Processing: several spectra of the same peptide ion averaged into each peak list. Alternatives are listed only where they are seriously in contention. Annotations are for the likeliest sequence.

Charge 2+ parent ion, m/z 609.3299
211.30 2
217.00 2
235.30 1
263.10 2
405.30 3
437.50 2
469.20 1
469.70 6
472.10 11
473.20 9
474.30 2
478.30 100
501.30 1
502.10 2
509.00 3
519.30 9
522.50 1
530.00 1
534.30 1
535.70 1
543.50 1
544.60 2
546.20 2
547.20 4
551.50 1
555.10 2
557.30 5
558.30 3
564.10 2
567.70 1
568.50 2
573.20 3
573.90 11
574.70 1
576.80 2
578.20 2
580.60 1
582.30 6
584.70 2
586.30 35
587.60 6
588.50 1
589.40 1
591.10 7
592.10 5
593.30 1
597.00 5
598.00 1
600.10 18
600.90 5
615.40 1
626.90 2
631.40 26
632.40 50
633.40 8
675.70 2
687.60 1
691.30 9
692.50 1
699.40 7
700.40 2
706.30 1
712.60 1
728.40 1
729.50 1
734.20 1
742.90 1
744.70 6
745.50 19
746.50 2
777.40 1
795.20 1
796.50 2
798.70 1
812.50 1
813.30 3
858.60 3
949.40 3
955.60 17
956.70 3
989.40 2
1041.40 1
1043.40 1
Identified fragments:
ion	m/z
y4	405.30
y5 +N	519.30
y6 +I	632.40
y7 +I	745.50
y8 +L	858.60
y9 +P	955.60
y9++	478.30
b2 +FD	263.10
b5 +PLI	586.30
b6 +I	699.40
parent-H2O++	600.10
y6 isotope	633.40
b6 isotope	700.40
y7 isotope	746.50
y9 isotope	956.70
Candidate: FDPLIINSNGK
Estimated confidence: very high, 99%
Mods: none
Molecular formula: C55H88N14O17
Cleavages seen: 6 of 10
Protein: U3 small nucleolar RNA-associated protein 22 (utp22, O94676)
Protein's organism: Schizosaccharomyces pombe

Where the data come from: The sample material stems from Schizosaccharomyces pombe. Acquired with CID fragmentation. MS2 resolution: low (0.5 m/z tolerance).